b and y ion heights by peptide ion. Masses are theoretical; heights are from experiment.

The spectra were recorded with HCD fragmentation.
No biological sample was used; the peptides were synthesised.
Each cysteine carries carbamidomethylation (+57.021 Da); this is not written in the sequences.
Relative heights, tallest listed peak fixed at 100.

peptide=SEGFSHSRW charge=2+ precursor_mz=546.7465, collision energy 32
205.097 11 y1
217.082 48 b2
274.103 38 b3
293.148 19 y4²⁺
336.664 25 y5²⁺
361.198 7 y2
410.198 14 y6²⁺
438.709 59 y7²⁺
444.702 6 b8²⁺
448.230 39 y3
503.230 16 y8²⁺
585.289 45 y4
672.321 91 y5
819.390 21 y6
876.411 100 y7

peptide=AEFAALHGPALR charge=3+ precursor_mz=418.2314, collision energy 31
175.119 21 y1
201.087 40 b2
257.161 2 y5²⁺
288.203 4 y2
325.690 78 y6²⁺
348.155 5 b3
359.240 3 y3
382.232 19 y7²⁺
417.751 30 y8²⁺
419.193 2 b4
453.269 45 y9²⁺
456.293 24 y4
513.314 100 y5
526.804 38 y10²⁺
591.325 4 y11²⁺
650.373 65 y6
763.457 13 y7
834.494 13 y8
905.532 5 y9

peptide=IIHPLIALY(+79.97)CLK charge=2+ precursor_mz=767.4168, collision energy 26
147.113 4 y1
227.175 1 b2
364.234 80 b3
574.371 3 b5
585.803 8 y9²⁺
654.333 77 y10²⁺
663.257 4 y4
687.455 7 b6
710.875 1 y11²⁺
758.492 2 b7
776.341 3 y5
847.378 14 y6
871.576 2 b8
960.462 5 y7
1073.547 8 y8
1114.606 2 b9
1170.599 100 y9
1274.637 3 b10
1307.658 5 y10
1387.721 3 b11

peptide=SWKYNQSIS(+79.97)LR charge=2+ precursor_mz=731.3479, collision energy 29
175.119 31 y1
274.119 100 b2
288.203 50 y2
402.214 27 b3
455.201 22 y3
565.277 70 b4
594.792 45 y9²⁺
655.317 25 y5
679.320 24 b5
807.378 13 b6
894.410 9 b7
897.419 39 y7
1007.495 12 b8
1060.482 65 y8
1188.577 15 y9

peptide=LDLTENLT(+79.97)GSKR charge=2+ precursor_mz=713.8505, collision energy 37
175.119 53 y1
229.118 100 b2
303.214 12 y2
342.202 20 b3
390.246 11 y3
443.250 13 b4
447.267 77 y4
543.253 7 y9²⁺
686.336 5 b6
855.408 15 y7
984.451 9 y8
1085.499 11 y9